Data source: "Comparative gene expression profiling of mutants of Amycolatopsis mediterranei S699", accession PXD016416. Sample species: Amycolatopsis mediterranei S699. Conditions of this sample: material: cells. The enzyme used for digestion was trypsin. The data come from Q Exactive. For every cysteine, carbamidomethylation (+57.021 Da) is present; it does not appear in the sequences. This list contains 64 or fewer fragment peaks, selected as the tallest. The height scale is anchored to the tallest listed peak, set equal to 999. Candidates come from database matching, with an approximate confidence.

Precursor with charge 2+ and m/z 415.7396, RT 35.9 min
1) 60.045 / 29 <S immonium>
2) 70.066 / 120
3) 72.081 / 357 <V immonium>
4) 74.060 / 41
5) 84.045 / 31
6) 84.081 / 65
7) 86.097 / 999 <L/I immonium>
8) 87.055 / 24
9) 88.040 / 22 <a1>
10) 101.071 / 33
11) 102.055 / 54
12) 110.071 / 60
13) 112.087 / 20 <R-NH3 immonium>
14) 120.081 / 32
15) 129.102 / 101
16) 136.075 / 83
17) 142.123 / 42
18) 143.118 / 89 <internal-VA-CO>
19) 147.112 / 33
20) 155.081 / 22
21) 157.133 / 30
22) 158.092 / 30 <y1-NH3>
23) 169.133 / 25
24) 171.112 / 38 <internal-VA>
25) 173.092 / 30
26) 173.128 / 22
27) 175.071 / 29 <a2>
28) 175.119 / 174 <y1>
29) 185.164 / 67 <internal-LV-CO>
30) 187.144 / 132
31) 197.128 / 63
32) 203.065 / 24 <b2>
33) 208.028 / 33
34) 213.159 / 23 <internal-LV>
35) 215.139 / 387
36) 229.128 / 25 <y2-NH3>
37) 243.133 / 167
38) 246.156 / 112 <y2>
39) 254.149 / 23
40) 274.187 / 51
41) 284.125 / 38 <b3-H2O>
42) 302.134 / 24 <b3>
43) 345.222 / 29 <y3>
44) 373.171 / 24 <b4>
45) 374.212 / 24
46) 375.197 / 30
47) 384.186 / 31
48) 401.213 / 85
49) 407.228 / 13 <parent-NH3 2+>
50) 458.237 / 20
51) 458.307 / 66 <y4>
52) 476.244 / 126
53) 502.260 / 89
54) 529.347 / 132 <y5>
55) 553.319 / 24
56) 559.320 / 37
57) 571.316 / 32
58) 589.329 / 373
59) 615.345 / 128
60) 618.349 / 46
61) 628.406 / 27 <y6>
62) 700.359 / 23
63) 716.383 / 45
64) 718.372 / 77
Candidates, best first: {"DSVALVAR": "secure"}
PTMs: none
Calculated mass: 829.4658 Da
Mass error: -1.3 ppm
Share of listed intensity explained: 45%
Source protein: Pyruvate dehydrogenase E1 component subunit alpha (RAM_38900, A0A9R0P4T5)
Protein positions: 95-102
Measured neutral mass: 829.465 Da
Residues whose order the peaks leave open: D1-S2
Probable co-eluting peptide: LELTEAR (2+), giving b2 (243.133); y3 (375.197); y4 (476.244); y5 (589.329); y6 (718.372)